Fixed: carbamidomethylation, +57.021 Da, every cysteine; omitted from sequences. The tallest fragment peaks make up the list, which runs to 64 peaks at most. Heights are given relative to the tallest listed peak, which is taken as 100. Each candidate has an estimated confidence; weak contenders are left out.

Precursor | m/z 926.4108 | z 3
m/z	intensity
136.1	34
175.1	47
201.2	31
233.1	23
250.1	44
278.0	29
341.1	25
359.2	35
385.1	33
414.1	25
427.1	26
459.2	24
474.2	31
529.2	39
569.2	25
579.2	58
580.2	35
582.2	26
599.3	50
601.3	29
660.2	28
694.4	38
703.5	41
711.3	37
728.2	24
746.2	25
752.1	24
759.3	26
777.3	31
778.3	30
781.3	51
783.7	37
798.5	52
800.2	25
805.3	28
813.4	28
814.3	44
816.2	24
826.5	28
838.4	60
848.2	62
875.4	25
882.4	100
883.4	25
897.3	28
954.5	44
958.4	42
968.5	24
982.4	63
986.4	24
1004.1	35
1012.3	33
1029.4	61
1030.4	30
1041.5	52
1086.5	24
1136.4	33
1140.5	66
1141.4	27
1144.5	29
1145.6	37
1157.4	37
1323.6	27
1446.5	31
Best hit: NYYNGVTGVDTFGTMQFTSDFQER (almost certain)
Modified residues: none
Elemental formula: C122H173N31O42S
Precursor error: +1.1 ppm
Share of listed intensity explained: 33%
Organism: Trichodesmium erythraeum
Precursor neutral mass: 2776.211 Da
Residues whose order the peaks leave open: N1-Y2, Y3-V6, T7-V9, T11-F12, G13-M15, F21-E23
Fragment matches:
136.1 → imm(Y)
175.1 → y1+
250.1 → a2+
278.0 → b2+
414.1 → y3-H2O+
579.2 → y4+
694.4 → y5+
711.3 → b6+
781.3 → y6+
848.2 → y14++
875.4 → b16++
882.4 → y7+
883.4 → y7+ isotope
968.5 → b9+
1029.4 → y8+
1030.4 → y8+ isotope
1157.4 → y9+
1446.5 → y12+

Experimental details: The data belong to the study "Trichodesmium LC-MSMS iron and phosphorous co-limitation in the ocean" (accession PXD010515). Sample species: Trichodesmium erythraeum IMS101. Experimental condition: strain: IMS101. Cleavage enzyme: trypsin. Mass spectrometer used: Orbitrap Fusion. The fragment scans are low resolution (about ±0.5 m/z).